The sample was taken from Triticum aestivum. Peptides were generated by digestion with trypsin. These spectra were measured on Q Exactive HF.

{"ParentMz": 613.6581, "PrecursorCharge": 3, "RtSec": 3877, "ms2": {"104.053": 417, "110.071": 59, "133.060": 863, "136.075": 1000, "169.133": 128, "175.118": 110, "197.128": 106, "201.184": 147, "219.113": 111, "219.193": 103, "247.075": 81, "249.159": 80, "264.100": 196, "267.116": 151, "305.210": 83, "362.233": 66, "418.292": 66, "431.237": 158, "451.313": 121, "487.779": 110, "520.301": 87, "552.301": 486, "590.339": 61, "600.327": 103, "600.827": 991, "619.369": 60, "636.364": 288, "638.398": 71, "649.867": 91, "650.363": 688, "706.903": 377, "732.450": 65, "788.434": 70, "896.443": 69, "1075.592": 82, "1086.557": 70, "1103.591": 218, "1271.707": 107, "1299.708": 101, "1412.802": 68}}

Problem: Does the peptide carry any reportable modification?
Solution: Yes, the peptide carries an iTRAQ 8-plex tag on the N-terminus.

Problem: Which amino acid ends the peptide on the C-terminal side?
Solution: N = asparagine.

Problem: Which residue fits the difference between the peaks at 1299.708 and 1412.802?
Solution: The gap amounts to 113.094; the matching residue is leucine or isoleucine (L/I) at residue mass 113.084.

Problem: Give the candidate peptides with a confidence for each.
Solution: [iTRAQ8plex]-GIDRDLEPVLYMN
Confidence in the match: 99%

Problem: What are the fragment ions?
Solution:
104.053 imm M
133.060 y1
136.075 imm Y
169.133 int(PV-CO)
197.128 int(PV)
247.075 y2-NH3
264.100 y2
305.210 tag ion
362.233 b1
431.237 b5++
487.779 b6++
552.301 b7++
590.339 b3
600.827 b8++
650.363 b9++
706.903 b10++
788.434 b11++
1086.557 b7-NH3
1103.591 b7
1299.708 b9
1412.802 b10

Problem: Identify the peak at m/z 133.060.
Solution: The peak at m/z 133.060 belongs to y1, i.e. the last residue (N), charge 1+.

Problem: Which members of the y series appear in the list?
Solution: y1 and y2.

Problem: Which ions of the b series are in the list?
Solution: b1, b3, b5, b6, b7, b8, b9, b10 and b11.